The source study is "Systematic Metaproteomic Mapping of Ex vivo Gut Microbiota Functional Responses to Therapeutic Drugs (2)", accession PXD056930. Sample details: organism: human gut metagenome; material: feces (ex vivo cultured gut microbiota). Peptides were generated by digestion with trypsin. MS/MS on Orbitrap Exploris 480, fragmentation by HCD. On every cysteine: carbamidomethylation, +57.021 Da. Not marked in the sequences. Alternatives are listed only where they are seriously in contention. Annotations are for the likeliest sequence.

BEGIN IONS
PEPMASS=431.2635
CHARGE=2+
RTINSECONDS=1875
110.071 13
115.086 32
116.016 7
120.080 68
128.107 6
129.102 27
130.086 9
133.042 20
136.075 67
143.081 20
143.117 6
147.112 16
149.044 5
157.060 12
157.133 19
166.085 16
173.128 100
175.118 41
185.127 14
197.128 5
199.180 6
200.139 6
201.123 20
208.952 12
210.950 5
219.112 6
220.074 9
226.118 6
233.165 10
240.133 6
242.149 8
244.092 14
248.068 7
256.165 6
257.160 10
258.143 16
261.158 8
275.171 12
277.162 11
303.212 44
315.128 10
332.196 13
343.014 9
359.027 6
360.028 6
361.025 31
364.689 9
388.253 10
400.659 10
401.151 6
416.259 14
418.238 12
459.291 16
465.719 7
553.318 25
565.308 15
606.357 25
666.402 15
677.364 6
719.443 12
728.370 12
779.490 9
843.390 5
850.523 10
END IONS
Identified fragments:
- a(2), 115.086
- Imm-F, 120.080
- y(1)-H2O, 129.102
- y(1)-NH3, 130.086
- b(2), 143.081
- y(1), 147.112
- b(3), 256.165
- y(2)-H2O, 257.160
- y(2)-NH3, 258.143
- y(2), 275.171
- internal ALF, 332.196
- y(3), 388.253
- y(4), 459.291
- y(5), 606.357
- y(6), 719.443
Peptide call: AALFALQK
Assignment confidence: 0.99
PTMs: none; Formula: C41H68N10O10; Theoretical neutral mass: 860.5120 Da; Backbone bonds with an ion: 6 of 7; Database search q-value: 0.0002; Observed mass: 860.512 Da
Likely interfering peptide: CSISDYFDKR, charge 3, m/z 430.86; its peaks: y(1) 175.118, b(2) 248.068, y(2) 303.212, y(3) 418.238, y(4) 565.308, y(5) 728.370, y(6) 843.390